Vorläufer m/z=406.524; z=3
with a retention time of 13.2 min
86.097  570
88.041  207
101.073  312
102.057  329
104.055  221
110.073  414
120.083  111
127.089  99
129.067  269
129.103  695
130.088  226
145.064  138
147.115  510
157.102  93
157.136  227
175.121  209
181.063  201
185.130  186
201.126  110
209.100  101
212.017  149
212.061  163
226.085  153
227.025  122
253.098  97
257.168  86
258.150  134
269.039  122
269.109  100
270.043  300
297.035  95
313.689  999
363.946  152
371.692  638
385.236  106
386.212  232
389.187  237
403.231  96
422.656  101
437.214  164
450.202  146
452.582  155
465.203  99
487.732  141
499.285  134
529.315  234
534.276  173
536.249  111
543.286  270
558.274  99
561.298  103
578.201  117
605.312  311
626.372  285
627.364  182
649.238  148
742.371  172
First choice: ENTMHAMQQK (almost certain)
Bond coverage: 7 of 9 | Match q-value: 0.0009 | Precursor neutral mass: 1216.550 Da | Specificity: one end was not made by the enzyme
Fragment annotation: [(129.103, "y_1-H2O"), (371.692, "y_6^2"), (147.115, "y_1"), (110.073, "Imm-H"), (102.057, "a_1"), (101.073, "Imm-Q"), (605.312, "y_5"), (386.212, "y_3-NH3"), (130.088, "y_1-NH3"), (104.055, "Imm-M"), (534.276, "y_4"), (742.371, "y_6"), (437.214, "y_7^2"), (226.085, "b_2-H2O"), (487.732, "y_8^2"), (258.150, "y_2-NH3"), (536.249, "y_9-NH3^2"), (403.231, "y_3")]

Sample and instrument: Material from Homo sapiens was analysed. Urea lysis, FASP trypsin digestion; nanoLC (EASY nLC 1200, 30 cm C18, 150 min gradient) on Q Exactive HF-X, data-dependent acquisition, HCD top 60. Sample details: strain: HK-2; material: cells. Cleaved with trypsin. The fragments were produced by HCD.